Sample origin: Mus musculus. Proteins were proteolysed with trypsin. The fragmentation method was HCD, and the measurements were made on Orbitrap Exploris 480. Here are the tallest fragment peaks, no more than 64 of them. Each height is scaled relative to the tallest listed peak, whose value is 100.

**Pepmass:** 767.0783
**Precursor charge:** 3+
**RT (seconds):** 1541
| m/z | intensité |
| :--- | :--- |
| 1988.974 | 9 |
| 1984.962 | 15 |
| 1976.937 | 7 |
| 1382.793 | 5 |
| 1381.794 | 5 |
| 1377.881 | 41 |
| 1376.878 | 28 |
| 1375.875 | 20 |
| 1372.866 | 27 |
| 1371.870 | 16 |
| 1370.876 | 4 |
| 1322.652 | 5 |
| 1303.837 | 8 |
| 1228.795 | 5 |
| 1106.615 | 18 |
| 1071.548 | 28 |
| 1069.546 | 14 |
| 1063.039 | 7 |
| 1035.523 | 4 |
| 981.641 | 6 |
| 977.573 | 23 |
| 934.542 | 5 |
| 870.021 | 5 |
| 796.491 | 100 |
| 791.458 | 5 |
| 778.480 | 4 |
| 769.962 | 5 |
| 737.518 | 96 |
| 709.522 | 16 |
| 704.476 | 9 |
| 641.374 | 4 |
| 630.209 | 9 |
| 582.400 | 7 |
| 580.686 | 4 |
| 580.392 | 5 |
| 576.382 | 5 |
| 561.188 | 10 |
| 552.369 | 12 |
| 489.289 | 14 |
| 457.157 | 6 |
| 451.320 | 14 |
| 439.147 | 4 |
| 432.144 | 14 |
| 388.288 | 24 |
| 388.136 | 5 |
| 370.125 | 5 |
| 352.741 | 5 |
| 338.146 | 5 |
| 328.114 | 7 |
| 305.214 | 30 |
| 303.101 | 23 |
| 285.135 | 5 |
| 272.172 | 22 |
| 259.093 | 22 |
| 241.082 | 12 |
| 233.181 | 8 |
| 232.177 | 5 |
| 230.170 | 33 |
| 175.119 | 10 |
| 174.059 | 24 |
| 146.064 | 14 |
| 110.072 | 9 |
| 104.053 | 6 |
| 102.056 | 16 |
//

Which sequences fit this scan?
[Acetyl]-MEEESIK[TMTpro]EGSEK[TMTpro]PR - 0.99

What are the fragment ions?
102.056 [imm. E]; 104.053 [imm. M]; 146.064 [a1]; 174.059 [b1]; 175.119 [y1]; 272.172 [y2]; 303.101 [b2]; 305.214 [whole tag]; 352.741 [y3++]; 370.125 [int(EEE-H2O)]; 388.136 [int(EEE)]; 432.144 [b3]; 489.289 [y6++]; 561.188 [b4]; 630.209 [b5-H2O]; 704.476 [y3]; 769.962 [y8++]; 870.021 [y10++]; 934.542 [y11++]; 977.573 [y6]; 1106.615 [y7]; 1322.652 [b8]

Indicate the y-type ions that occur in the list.
y1, y2, y3, y6, y7, y8, y10 and y11.

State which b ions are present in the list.
b1, b2, b3, b4 and b8.